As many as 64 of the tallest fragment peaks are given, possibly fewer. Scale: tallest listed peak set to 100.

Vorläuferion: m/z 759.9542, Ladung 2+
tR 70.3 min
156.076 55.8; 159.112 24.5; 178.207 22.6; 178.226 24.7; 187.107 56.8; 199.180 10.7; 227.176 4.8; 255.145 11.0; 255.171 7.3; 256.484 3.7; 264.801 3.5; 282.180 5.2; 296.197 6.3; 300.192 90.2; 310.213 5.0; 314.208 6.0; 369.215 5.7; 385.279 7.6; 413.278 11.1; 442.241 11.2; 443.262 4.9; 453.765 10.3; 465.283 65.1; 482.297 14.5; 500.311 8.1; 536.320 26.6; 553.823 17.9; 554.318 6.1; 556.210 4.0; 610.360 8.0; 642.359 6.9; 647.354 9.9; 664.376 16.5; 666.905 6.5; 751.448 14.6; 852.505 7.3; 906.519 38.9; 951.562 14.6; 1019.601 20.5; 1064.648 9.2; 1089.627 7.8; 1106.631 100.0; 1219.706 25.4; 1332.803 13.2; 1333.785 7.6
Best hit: SVLISLK(gg)QAPLVH
Probability: 99%
Modified residues: a diglycine remnant of ubiquitin on K7; Formula: C69H119N19O19; Calculated monoisotopic mass: 1517.8930 Da; Error: +0.6 ppm; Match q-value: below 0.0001; Taxon: Homo sapiens; Neutral mass: 1517.894 Da; Order taken from the database: S1-V2, P10-L11
Peaks accounted for: 1106.631 = y9, 300.192 = b3, 465.283 = y4, 187.107 = b2, 156.076 = y1, 906.519 = y7, 536.320 = y5, 1219.706 = y10, 159.112 = a2, 1019.601 = y8, 553.823 = y9 2+, 664.376 = y6, 751.448 = prec-NH3 2+, 482.297 = b5-H2O, 1332.803 = y11, 442.241 = int K(gg)QA, 413.278 = b4, 255.145 = y2, 199.180 = int LI-CO, 453.765 = y7 2+, 647.354 = y6-NH3, 500.311 = b5, 610.360 = y10 2+, 1089.627 = y9-NH3, 385.279 = a4, 666.905 = y11 2+, 296.197 = int LIS-H2O, 314.208 = int LIS, 282.180 = b3-H2O, 310.213 = int PLV, 443.262 = int SLK(gg), 227.176 = int LI

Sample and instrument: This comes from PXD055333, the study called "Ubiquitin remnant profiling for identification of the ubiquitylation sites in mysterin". Sample origin: Homo sapiens. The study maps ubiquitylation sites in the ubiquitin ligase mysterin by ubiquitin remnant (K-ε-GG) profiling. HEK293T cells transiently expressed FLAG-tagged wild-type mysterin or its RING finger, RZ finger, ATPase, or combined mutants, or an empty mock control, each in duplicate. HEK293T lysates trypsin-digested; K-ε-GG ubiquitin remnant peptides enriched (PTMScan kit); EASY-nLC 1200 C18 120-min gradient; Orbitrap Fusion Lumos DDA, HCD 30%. Sample details: strain: HEK293T; material: cells; genotype: mysterin wild type overexpression; extract: K-ε-GG ubiquitin remnant peptide enrichment. The protein sample was treated with trypsin for digestion. Instrument: Orbitrap Fusion Lumos, HCD.